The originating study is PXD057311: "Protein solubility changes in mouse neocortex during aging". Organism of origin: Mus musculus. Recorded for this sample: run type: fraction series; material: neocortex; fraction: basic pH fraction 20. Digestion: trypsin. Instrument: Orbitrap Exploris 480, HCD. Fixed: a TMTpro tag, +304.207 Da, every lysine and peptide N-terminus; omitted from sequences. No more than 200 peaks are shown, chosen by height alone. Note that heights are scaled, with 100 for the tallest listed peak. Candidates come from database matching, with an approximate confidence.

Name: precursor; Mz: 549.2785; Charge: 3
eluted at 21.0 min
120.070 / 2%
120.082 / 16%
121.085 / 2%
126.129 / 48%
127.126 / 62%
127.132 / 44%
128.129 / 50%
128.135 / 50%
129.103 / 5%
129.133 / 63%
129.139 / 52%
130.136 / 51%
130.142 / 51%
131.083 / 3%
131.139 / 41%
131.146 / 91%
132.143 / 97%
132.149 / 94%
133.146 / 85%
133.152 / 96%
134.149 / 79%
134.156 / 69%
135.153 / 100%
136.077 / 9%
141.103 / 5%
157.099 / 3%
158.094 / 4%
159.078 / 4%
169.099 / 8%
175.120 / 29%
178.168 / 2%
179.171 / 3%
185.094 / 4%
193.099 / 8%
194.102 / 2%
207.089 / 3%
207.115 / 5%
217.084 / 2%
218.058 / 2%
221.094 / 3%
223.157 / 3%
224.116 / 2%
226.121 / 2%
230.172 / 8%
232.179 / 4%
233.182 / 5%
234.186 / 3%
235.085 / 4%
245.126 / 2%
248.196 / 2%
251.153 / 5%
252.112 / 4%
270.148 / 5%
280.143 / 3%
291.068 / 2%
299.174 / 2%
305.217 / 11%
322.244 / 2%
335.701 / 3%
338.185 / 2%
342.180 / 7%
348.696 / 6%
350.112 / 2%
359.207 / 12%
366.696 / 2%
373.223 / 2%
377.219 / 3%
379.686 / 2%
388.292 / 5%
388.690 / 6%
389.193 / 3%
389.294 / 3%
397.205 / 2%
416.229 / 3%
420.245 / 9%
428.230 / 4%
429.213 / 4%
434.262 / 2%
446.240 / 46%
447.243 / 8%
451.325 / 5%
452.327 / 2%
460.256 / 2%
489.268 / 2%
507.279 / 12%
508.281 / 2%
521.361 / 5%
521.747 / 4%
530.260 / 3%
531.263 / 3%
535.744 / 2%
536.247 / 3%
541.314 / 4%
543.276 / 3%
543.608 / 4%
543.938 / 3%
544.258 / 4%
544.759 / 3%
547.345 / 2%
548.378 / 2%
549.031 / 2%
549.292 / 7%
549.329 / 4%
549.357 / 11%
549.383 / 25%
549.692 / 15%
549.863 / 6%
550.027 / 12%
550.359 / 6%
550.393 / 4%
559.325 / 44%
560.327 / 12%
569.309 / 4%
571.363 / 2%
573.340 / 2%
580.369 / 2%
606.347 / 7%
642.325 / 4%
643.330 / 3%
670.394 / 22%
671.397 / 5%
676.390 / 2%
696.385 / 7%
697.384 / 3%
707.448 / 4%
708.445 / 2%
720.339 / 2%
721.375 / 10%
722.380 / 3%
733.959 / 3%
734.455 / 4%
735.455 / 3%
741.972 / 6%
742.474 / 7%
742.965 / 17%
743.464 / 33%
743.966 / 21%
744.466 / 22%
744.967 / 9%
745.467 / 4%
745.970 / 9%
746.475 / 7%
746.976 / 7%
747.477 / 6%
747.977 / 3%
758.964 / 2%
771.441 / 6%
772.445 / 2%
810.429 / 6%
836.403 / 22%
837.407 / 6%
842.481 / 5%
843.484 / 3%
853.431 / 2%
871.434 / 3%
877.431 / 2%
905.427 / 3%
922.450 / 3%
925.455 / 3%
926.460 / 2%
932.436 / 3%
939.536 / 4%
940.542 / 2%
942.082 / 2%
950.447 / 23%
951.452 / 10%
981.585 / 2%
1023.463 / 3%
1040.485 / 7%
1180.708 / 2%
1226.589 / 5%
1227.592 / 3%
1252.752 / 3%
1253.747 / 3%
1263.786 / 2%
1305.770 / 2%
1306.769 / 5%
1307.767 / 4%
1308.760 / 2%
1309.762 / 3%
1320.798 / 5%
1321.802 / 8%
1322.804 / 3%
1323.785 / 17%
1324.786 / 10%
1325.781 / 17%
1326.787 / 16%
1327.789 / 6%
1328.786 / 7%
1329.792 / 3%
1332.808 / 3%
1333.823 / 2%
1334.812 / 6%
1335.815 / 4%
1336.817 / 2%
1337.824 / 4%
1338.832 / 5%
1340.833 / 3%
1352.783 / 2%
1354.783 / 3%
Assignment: DSVDDNHLSPSR
Confidence: secure
Competing matches: none found
Mods: only the fixed ones | Molecular formula: C61[13C]7H109N19[15N]2O26 | Monoisotopic mass: 1644.8028 Da | Precursor mass error: +6.6 ppm | Share of listed intensity explained: 70% | Source protein: Potassium voltage-gated channel subfamily B member 2 (Kcnb2, A6H8H5) | Location: 480-491 | Species: Mus musculus | Neutral mass: 1644.814 Da
What each peak is: reporter = 126.129 | reporter = 127.126 | reporter = 127.132 | reporter = 128.129 | reporter = 128.135 | reporter = 129.133 | reporter = 129.139 | reporter = 130.136 | reporter = 130.142 | reporter = 131.139 | reporter = 131.146 | reporter = 132.143 | reporter = 132.149 | reporter = 133.146 | reporter = 133.152 | reporter = 134.149 | reporter = 134.156 | reporter = 135.153 | int. SP-CO = 157.099 | y_1-NH3 = 158.094 | y_1 = 175.120 | int. SP = 185.094 | int. HL-CO = 223.157 | int. NH-CO = 224.116 | y_2-NH3 = 245.126 | int. HL = 251.153 | int. NH = 252.112 | cleaved tag = 305.217 | int. HLS = 338.185 | y_3-NH3 = 342.180 | y_6²⁺ = 348.696 | y_3 = 359.207 | y_7-NH3²⁺ = 397.205 | b_1 = 420.245 | y_4-H2O = 428.230 | y_4-NH3 = 429.213 | y_4 = 446.240 | y_4+i = 447.243 | b_2-H2O = 489.268 | b_2 = 507.279 | b_2+i = 508.281 | b_7-NH3²⁺ = 535.744 | b_7-NH3²⁺+i = 536.247 | y_5-H2O = 541.314 | prec-H2O³⁺ = 543.276 | prec-NH3³⁺ = 543.608 | prec-NH3³⁺+i = 543.938 | b_7²⁺ = 544.258 | b_7²⁺+i = 544.759 | y_5 = 559.325 | y_5+i = 560.327 | b_3 = 606.347 | y_6 = 696.385 | y_6+i = 697.384 | b_4 = 721.375 | b_4+i = 722.380 | y_7 = 810.429 | b_5 = 836.403 | b_5+i = 837.407 | a_6 = 922.450 | y_8 = 925.455 | y_8+i = 926.460 | b_6-H2O = 932.436 | b_6 = 950.447 | b_6+i = 951.452 | y_9-NH3 = 1023.463 | y_9 = 1040.485 | y_11 = 1226.589 | y_11+i = 1227.592